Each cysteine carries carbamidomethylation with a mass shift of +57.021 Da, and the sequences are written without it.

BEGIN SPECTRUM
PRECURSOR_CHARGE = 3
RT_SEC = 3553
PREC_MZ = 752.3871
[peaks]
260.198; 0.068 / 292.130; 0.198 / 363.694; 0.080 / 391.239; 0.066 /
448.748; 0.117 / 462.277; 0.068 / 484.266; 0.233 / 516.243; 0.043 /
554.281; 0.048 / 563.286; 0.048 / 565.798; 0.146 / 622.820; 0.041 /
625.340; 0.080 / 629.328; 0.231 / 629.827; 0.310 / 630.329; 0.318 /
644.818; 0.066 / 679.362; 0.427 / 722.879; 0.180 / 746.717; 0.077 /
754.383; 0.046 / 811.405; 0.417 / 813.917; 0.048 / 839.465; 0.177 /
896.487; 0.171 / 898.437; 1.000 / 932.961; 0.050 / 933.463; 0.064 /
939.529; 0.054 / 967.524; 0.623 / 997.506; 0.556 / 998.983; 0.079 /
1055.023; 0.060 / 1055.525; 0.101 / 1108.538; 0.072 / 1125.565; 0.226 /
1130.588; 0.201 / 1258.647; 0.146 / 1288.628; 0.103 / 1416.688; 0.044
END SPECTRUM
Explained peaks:
y2	260.198
int. YQ	292.130
b6^2	363.694
y3	391.239
b8^2	448.748
y4	462.277
b9^2	484.266
b4	516.243
y10-18^2	554.281
y10^2	563.286
b10^2	565.798
y5	625.340
b5	629.328
b11^2	629.827
int. PIGAYQ	630.329
y11^2	644.818
b12^2	679.362
b13^2	722.879
prec-17^3	746.717
y6	754.383
y7	811.405
y15^2	813.917
b7	839.465
b8	896.487
y8	898.437
b17^2	932.961
b17^2 13C	933.463
a9	939.529
b9	967.524
y9	997.506
b19^2	1055.023
b19^2 13C	1055.525
y10-17	1108.538
y10	1125.565
b10	1130.588
b11	1258.647
y11	1288.628
y13	1416.688
Assignment: ERTELPIGAYQVSGEYAMIK (prob. 0.99)
Modifications: none; Theoretical neutral mass: 2254.1304 Da; Share of listed intensity explained: 98%; Backbone bonds with an ion: 16 of 19; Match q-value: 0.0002; Source protein: Delta-aminolevulinic acid dehydratase (hemB, P0ACB2); Residues: 261-280; Species: Escherichia coli; Order not shown by the fragments: E1-E4

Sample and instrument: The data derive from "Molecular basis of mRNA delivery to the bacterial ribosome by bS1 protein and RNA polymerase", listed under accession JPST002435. The sample was sourced from Escherichia coli. Sample conditions: fraction: peptide SEC fraction 8. Peptides were generated by digestion with trypsin. Peptides were fragmented with HCD and the spectra were recorded on Orbitrap Fusion Lumos.